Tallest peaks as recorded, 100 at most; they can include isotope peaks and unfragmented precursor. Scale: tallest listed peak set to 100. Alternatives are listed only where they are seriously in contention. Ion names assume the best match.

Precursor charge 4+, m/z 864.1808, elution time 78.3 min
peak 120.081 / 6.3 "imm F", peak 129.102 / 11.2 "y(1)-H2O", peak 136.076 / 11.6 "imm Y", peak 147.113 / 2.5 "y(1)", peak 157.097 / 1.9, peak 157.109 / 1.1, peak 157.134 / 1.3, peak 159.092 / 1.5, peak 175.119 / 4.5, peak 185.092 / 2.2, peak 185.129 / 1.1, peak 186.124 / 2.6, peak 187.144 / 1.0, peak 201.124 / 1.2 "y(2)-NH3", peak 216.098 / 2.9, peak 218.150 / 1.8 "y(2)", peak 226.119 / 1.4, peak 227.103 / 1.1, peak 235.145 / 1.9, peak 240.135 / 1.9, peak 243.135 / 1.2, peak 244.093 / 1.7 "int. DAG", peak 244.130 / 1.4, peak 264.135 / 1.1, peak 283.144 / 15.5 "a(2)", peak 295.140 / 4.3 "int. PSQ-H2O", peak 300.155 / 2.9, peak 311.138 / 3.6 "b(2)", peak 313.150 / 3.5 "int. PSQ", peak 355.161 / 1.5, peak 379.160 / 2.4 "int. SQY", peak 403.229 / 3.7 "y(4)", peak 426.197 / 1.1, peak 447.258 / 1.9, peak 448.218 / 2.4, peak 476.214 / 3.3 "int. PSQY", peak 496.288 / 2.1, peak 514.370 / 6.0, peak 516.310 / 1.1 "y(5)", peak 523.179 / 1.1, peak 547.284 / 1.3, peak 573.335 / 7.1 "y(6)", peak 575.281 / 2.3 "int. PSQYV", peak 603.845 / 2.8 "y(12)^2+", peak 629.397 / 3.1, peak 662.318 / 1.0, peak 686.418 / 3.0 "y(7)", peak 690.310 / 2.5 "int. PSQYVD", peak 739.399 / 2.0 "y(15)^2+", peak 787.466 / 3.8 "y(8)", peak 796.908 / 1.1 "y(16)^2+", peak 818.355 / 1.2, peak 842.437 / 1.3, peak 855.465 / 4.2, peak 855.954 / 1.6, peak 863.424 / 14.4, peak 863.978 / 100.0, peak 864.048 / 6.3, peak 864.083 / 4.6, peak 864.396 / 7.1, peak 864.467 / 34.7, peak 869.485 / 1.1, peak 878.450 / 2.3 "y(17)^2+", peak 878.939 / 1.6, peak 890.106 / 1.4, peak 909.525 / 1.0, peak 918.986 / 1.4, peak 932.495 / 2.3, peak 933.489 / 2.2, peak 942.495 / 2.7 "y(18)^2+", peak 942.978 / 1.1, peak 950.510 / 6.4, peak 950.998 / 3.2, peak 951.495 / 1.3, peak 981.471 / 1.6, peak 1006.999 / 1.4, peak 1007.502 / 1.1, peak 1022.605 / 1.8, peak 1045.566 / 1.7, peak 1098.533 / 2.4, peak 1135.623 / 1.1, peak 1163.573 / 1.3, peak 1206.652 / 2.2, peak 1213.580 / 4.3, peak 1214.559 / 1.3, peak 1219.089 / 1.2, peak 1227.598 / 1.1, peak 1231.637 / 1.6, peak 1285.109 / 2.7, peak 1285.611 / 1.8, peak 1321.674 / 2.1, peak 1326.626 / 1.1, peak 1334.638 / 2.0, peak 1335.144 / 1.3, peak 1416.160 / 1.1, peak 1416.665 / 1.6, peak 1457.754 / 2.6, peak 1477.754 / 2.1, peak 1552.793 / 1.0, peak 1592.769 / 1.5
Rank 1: YFPSQYVDQAELEKYDGVDAGKYTIGLGQAK
ID confidence: confident
Error: +4.8 ppm | Explained intensity: 26% | Bonds covered: 13 of 30 | Protein's organism: Homo sapiens | Observed mass: 3452.694 Da | Residues whose order the peaks leave open: Y1-F2, P3-E13, G17-D19, A20-Y23, G28-Q29

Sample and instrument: Species sampled: Homo sapiens. Conditions of this sample: clinical group: histologically normal; time: fetal; material: liver; extract: basic reversed-phase peptide fractionation; method: basic reversed-phase fractionation, LTQ Orbitrap Elite; fraction: 33. Spectra were acquired by HCD fragmentation.